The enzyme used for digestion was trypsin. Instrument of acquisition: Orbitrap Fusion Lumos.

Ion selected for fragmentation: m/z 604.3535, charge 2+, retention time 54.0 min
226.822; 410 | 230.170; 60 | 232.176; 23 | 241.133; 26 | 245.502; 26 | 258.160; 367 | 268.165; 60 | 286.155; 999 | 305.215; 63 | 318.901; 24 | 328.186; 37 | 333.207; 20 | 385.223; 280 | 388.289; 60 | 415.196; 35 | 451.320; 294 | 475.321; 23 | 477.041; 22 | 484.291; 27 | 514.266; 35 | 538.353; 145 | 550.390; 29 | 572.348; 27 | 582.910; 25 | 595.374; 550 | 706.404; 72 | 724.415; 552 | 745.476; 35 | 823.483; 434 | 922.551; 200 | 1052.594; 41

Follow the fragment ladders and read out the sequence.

At charge 2+, a precursor m/z of 604.3535 gives a neutral mass of 1206.692 Da.

Take water plus a proton (19.018) as the start and read the y series from the C-terminus:
y1 451.320: +432.302 = K(+304.21)
y2 538.353: +87.033 = S
y3 595.374: +57.021 = G
y4 724.415: +129.041 = E
y5 823.483: +99.068 = V
y6 922.551: +99.068 = V
Subtracting the last y ion from MH+: 285.15 = perhaps E + R, or V + W (order unknown)

b series, N-terminal residue first, counted from a proton (1.007):
b2 286.155: +285.148 = perhaps E + R, or V + W (order unknown)
b3 385.223: +99.068 = V
b4 484.291: +99.068 = V

Combined: [285.148 Da]VVEGSK[TMTpro]. These steps give only the mass of each gap.

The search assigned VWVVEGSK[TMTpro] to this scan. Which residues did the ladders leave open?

- VW: calculated 285.148, observed 285.148
Calculated mass 1206.693 Da; observed 1206.692 Da.

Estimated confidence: very strong
Peaks accounted for: {"a2": 258.16, "b2": 286.16, "intact tag": 305.22, "internal VVE": 328.19, "b3": 385.22, "y1": 451.32, "b4": 484.29, "internal WVVE": 514.27, "y2": 538.35, "y3": 595.37, "y4-H2O": 706.40, "y4": 724.42, "y5": 823.48, "y6": 922.55}